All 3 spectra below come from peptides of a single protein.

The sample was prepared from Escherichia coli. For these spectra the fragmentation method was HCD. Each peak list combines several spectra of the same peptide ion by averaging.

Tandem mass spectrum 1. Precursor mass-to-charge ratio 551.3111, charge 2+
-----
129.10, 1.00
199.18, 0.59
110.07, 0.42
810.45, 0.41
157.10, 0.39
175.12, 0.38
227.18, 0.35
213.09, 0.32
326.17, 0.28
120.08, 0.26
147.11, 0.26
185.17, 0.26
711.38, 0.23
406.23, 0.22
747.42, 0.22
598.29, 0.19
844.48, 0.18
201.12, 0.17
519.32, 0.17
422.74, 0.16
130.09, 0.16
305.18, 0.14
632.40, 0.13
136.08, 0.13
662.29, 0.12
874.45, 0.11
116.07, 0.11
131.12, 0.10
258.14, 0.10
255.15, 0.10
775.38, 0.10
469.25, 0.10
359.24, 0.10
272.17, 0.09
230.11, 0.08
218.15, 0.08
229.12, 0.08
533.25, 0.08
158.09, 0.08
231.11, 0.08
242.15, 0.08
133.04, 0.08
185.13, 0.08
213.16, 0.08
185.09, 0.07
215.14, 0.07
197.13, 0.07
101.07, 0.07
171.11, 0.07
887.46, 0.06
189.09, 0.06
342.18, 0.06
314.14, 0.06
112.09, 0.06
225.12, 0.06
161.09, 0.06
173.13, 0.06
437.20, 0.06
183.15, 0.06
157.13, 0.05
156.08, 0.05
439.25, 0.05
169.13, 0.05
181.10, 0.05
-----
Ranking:
1) GVTPDILTSAK [99%]
Labelled peaks: 129.10 -> a2, 157.10 -> b2, 326.17 -> int(PDI), 147.11 -> y1, 406.23 -> y4, 747.42 -> y7, 844.48 -> y8, 201.12 -> y2-NH3, 519.32 -> y5, 422.74 -> y8^2+, 130.09 -> y1-NH3, 305.18 -> y3, 632.40 -> y6, 258.14 -> b3, 218.15 -> y2, 314.14 -> int(TPD), 439.25 -> int(PDIL)

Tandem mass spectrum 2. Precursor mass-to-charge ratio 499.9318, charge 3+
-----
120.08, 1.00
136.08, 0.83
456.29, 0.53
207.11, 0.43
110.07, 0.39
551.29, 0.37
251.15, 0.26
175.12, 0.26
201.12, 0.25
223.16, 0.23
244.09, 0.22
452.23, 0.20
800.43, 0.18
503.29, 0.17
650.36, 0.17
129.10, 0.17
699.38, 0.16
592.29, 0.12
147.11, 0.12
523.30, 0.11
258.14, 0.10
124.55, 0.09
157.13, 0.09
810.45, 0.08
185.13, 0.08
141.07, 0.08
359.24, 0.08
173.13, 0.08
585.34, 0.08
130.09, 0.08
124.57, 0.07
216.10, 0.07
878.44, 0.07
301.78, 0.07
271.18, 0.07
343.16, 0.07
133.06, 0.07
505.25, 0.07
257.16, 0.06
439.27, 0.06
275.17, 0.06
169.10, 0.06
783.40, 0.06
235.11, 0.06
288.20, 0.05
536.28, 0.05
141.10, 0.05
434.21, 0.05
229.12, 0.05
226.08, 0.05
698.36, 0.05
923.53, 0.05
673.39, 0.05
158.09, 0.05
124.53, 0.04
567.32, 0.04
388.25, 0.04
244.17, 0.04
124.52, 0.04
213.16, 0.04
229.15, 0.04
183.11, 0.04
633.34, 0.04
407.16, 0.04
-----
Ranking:
1) HISNVFTNEPALR [99%]
Labelled peaks: 120.08 -> immonium F, 456.29 -> y4, 110.07 -> immonium H, 551.29 -> b5, 251.15 -> b2, 175.12 -> y1, 201.12 -> int(IS), 223.16 -> a2, 244.09 -> int(NE), 452.23 -> b4, 800.43 -> y7, 699.38 -> y6, 523.30 -> a5, 157.13 -> int(AL-CO), 185.13 -> int(AL), 359.24 -> y3, 173.13 -> int(IS-CO), 585.34 -> y5, 216.10 -> int(TN), 271.18 -> y2-NH3, 439.27 -> y4-NH3, 169.10 -> int(PA), 783.40 -> y7-NH3, 288.20 -> y2, 141.10 -> int(PA-CO), 434.21 -> b4-H2O, 226.08 -> int(NE-H2O), 698.36 -> b6, 158.09 -> y1-NH3, 567.32 -> y5-H2O, 183.11 -> int(IS-H2O)

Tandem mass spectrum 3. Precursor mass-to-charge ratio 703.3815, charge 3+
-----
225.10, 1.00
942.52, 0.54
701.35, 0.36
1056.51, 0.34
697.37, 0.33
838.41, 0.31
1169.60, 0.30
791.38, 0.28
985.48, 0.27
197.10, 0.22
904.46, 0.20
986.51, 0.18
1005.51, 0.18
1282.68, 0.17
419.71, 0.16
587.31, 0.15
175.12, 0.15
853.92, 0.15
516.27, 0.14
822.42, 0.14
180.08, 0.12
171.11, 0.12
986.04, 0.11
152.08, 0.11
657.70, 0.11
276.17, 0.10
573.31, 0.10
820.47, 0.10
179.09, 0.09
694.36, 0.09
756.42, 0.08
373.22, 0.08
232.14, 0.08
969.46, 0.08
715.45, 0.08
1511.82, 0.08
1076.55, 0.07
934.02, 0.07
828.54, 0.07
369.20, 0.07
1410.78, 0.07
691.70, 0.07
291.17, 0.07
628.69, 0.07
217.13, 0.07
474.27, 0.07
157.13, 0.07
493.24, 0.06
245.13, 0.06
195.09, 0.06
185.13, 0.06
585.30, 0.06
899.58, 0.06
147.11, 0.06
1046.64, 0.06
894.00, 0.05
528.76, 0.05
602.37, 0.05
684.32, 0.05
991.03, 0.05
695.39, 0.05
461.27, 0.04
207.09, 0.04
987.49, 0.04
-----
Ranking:
1) HSPFKTKIIAFHNAFHGR [99%]
Labelled peaks: 225.10 -> b2, 942.52 -> y16^2+, 701.35 -> y6, 1056.51 -> y9, 697.37 -> precursor-H2O^3+, 838.41 -> y7, 1169.60 -> y10, 985.48 -> y8, 197.10 -> a2, 1282.68 -> y11, 419.71 -> y7^2+, 587.31 -> y5, 175.12 -> y1, 516.27 -> y4, 986.04 -> y17^2+, 657.70 -> y17^3+, 276.17 -> int(FK), 820.47 -> y14^2+, 756.42 -> y13^2+, 373.22 -> int(PFK), 232.14 -> y2, 715.45 -> int(PFKTKI), 1511.82 -> y13, 934.02 -> y16-NH3^2+, 369.20 -> y3, 1410.78 -> y12, 628.69 -> y16^3+, 217.13 -> int(PF-CO), 474.27 -> int(PFKT), 157.13 -> int(IA-CO), 493.24 -> y8^2+, 245.13 -> int(PF), 195.09 -> int(HG), 185.13 -> int(IA), 585.30 -> y10^2+, 894.00 -> y15^2+, 528.76 -> y9^2+, 602.37 -> int(PFKTK), 684.32 -> y6-NH3, 695.39 -> b12-H2O^2+, 461.27 -> b8-H2O^2+, 207.09 -> b2-H2O

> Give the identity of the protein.
Acetylornithine/succinyldiaminopimelate aminotransferase (argD, P18335).

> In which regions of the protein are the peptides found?
HISNVFTNEPALR (76-88), HSPFKTKIIAFHNAFHGR (127-144), GVTPDILTSAK (245-255).

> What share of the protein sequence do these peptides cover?
Out of 406 residues, 42; that is 10%.